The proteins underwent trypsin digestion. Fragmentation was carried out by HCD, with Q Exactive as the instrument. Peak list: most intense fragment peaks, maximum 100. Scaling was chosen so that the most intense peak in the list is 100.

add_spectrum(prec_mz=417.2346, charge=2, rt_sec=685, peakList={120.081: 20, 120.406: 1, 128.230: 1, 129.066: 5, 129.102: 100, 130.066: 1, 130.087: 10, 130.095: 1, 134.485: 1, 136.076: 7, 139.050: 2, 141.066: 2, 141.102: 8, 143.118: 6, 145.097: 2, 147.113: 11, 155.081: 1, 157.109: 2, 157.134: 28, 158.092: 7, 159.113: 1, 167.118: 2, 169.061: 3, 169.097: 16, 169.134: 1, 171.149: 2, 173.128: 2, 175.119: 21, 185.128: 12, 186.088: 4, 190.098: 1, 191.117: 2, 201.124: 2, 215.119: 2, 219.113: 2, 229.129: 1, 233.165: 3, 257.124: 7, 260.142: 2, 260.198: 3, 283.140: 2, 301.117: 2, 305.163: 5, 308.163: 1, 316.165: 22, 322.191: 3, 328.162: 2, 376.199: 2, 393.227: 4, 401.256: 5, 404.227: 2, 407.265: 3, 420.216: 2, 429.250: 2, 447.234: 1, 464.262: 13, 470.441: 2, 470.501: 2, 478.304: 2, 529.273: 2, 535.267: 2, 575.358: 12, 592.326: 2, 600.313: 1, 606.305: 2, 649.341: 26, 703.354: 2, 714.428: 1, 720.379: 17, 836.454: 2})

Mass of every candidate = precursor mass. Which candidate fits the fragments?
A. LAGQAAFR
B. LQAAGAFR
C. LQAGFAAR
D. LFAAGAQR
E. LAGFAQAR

Best fit: A

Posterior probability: 0.99
Fragment assignments: immonium F = 120.08; y1-H2O = 157.11; a2 = 157.13; y1-NH3 = 158.09; b2-H2O = 167.12; y1 = 175.12; b2 = 185.13; int(AGQ) = 257.12; y2-NH3 = 305.16; y2 = 322.19; int(AGQA) = 328.16; y3-NH3 = 376.20; y3 = 393.23; y4-NH3 = 447.23; y4 = 464.26; y5 = 592.33; y6 = 649.34; y7-NH3 = 703.35; y7 = 720.38